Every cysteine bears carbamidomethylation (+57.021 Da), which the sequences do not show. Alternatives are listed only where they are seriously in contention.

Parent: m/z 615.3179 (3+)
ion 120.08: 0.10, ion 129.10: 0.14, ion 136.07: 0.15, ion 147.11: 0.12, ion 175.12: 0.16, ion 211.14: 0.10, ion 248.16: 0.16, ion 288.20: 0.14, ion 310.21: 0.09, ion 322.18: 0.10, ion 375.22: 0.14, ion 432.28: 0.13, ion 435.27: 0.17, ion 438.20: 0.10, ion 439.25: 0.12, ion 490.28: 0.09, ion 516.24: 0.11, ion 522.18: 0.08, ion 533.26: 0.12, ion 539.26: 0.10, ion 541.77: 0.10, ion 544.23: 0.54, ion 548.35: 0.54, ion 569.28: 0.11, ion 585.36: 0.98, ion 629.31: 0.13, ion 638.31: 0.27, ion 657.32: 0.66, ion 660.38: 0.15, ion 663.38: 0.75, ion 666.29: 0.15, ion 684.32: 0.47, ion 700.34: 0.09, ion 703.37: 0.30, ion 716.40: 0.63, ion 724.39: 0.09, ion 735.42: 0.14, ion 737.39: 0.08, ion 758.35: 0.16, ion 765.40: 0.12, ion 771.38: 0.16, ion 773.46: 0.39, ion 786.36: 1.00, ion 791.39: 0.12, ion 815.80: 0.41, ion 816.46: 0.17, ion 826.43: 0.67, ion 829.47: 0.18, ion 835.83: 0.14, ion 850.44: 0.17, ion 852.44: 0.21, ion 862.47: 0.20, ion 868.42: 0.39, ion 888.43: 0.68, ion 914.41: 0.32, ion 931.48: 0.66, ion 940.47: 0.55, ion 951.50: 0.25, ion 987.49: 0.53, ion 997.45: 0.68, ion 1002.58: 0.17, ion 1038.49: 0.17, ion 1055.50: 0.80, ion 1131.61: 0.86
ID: EREEIEQTLMPLVEK (confidence 99%)
Modifications: none
Formula: C79H134N20O28S
Monoisotopic mass: 1842.9397 Da
Mass error: -4.2 ppm
From protein: 4-hydroxy-3-methylbut-2-en-1-yl diphosphate synthase (ferredoxin), chloroplastic (PPAR00522_LOCUS323, A0A7S0ULX5)
Location: 164-178
Precursor neutral mass: 1842.932 Da
Stretches of unproven order: E1-E4, P11-L12, V13-E14
Peak assignments:
ion 120.08: 0.10 ?, ion 129.10: 0.14 y1-H2O, ion 136.07: 0.15 ?, ion 147.11: 0.12 y1, ion 175.12: 0.16 ?, ion 211.14: 0.10 ?, ion 248.16: 0.16 ?, ion 288.20: 0.14 ?, ion 310.21: 0.09 internal-PLV, ion 322.18: 0.10 ?, ion 375.22: 0.14 y3, ion 432.28: 0.13 ?, ion 435.27: 0.17 ?, ion 438.20: 0.10 ?, ion 439.25: 0.12 internal-PLVE, ion 490.28: 0.09 ?, ion 516.24: 0.11 a4, ion 522.18: 0.08 ?, ion 533.26: 0.12 ?, ion 539.26: 0.10 ?, ion 541.77: 0.10 ?, ion 544.23: 0.54 b4, ion 548.35: 0.54 ?, ion 569.28: 0.11 ?, ion 585.36: 0.98 y5, ion 629.31: 0.13 ?, ion 638.31: 0.27 ?, ion 657.32: 0.66 b5, ion 660.38: 0.15 ?, ion 663.38: 0.75 ?, ion 666.29: 0.15 ?, ion 684.32: 0.47 ?, ion 700.34: 0.09 ?, ion 703.37: 0.30 ?, ion 716.40: 0.63 y6, ion 724.39: 0.09 ?, ion 735.42: 0.14 ?, ion 737.39: 0.08 ?, ion 758.35: 0.16 ?, ion 765.40: 0.12 ?, ion 771.38: 0.16 y13-NH3(2+), ion 773.46: 0.39 ?, ion 786.36: 1.00 b6, ion 791.39: 0.12 ?, ion 815.80: 0.41 ?, ion 816.46: 0.17 ?, ion 826.43: 0.67 ?, ion 829.47: 0.18 y7, ion 835.83: 0.14 ?, ion 850.44: 0.17 ?, ion 852.44: 0.21 ?, ion 862.47: 0.20 ?, ion 868.42: 0.39 ?, ion 888.43: 0.68 ?, ion 914.41: 0.32 b7, ion 931.48: 0.66 ?, ion 940.47: 0.55 ?, ion 951.50: 0.25 ?, ion 987.49: 0.53 ?, ion 997.45: 0.68 b8-H2O, ion 1002.58: 0.17 ?, ion 1038.49: 0.17 ?, ion 1055.50: 0.80 ?, ion 1131.61: 0.86 ?

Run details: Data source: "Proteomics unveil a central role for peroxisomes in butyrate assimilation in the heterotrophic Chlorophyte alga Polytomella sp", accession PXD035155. Sample species: Polytomella sp. SAG 198.80. Sample details: strain: SAG 198.80; material: cells; medium: HAP medium with acetate (1 gC/L); time: exponential growth phase. Enzyme: trypsin. Instrument for these spectra: Q Exactive HF.